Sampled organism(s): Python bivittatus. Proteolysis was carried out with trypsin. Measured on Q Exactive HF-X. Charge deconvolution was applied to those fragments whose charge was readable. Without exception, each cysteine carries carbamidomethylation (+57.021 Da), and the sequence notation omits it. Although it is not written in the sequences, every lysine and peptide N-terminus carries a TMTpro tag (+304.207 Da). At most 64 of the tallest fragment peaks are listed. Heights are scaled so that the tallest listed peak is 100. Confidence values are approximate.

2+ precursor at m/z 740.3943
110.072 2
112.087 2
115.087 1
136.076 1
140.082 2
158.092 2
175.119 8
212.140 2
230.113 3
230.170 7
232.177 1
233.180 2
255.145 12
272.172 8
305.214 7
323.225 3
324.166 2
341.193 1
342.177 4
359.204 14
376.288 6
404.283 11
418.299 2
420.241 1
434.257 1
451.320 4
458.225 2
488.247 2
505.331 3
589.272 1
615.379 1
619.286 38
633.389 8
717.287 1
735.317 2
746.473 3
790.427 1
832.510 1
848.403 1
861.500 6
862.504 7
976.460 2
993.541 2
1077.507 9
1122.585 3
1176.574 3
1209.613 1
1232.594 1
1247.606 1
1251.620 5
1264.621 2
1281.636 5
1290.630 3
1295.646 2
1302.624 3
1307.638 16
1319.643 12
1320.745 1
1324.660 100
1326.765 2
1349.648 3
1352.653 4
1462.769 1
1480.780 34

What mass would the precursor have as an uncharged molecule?
Computed: 1478.774 Da. Method: (m/z − 1.00728) × 2.

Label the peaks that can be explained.
y1 +R 175.119; y2 +P 272.172; y3 +S 359.204; y4 +E 488.247; y5 +M 619.286; b1 +V 404.283; b2 +T 505.331; b3 +Q 633.389; b4 +I 746.473; b5 +D 861.500; y1-NH3 158.092; y2-NH3 255.145; y3-H2O 341.193; y3-NH3 342.177; y6-NH3 717.287; b3-H2O 615.379; a1 376.288; internal-TQID 458.225; imm. R-NH3 112.087; whole tag 305.214

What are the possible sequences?
#1 VTQIDMESPR: confident

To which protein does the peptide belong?
28 kDa heat- and acid-stable phosphoprotein (PDAP1, A0A9F5IMZ8), residues 98 to 107.

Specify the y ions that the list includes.
y1, y2, y3, y4 and y5.

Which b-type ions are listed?
b1, b2, b3, b4 and b5.